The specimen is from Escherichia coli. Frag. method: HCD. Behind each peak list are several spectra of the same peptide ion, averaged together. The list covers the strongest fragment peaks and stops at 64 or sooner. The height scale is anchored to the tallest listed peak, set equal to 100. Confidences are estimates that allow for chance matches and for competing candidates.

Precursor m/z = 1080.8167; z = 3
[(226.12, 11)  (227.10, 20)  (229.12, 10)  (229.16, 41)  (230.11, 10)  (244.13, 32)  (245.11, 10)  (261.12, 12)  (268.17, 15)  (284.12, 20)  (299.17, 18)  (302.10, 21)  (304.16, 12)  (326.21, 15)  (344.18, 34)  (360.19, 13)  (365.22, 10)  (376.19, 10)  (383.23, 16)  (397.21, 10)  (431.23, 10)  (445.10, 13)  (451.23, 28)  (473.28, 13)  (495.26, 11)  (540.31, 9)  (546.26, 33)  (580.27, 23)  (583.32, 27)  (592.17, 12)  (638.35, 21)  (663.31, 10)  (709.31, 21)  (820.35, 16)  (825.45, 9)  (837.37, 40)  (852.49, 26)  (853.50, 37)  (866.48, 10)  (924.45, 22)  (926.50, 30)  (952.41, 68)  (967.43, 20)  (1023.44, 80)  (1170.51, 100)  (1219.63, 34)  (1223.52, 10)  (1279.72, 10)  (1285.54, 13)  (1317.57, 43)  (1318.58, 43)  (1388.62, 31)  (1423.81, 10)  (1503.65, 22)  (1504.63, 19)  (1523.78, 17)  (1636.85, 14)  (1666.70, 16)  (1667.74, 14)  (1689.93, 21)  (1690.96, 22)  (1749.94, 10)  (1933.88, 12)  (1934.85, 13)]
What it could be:
* GEDITLFSPSD[+45.9877]VPGLYDAFFADQEEFER	99%
Mods: methylthio (MMTS) blocking on D11; Elemental formula: C146H206N32O50S; Calculated monoisotopic mass: 3239.4281 Da; Intensity explained: 49%; Backbone bonds with an ion: 14 of 27; Species: Escherichia coli
Annotated peaks: 1170.51 [y(9)]; 1023.44 [y(8)]; 952.41 [y(7)]; 1318.58 [y(10) isotope]; 1317.57 [y(10)]; 837.37 [y(6)]; 546.26 [int PGLYD]; 1388.62 [y(11)]; 451.23 [y(3)]; 580.27 [y(4)]; 1503.65 [y(12)]; 709.31 [y(5)]; 302.10 [b(3)]; 967.43 [y(16)^2+]; 1666.70 [y(13)]; 820.35 [y(6)-17]; 268.17 [int PGL]; 1934.85 [y(16) isotope]; 1933.88 [y(16)]; 304.16 [y(2)]; 226.12 [y(3)^2+]; 431.23 [int PGLY]; 229.12 [int DI]